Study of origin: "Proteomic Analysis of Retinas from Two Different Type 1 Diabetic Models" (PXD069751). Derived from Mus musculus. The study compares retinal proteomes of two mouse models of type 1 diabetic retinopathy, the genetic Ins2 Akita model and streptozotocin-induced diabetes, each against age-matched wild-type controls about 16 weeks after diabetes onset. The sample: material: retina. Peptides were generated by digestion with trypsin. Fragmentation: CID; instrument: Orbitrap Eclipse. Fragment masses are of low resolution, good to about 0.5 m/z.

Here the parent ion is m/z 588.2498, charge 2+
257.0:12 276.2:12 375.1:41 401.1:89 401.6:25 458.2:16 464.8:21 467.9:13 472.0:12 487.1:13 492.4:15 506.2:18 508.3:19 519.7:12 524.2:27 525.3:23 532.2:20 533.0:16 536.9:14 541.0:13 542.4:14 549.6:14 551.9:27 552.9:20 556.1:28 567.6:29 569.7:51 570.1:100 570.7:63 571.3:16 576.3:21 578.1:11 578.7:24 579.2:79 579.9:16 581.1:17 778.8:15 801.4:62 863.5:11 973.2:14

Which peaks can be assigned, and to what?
[(276.2, "y2+ +TR"), (576.3, "y6+"), (801.4, "y8+ +PQ"), (401.1, "y8++"), (973.2, "y10+ +GD"), (487.1, "y10++"), (375.1, "b4+"), (472.0, "b5+ +P"), (579.2, "precursor-H2O++")]

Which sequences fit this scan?
DSGDPQGDAGTR (firm)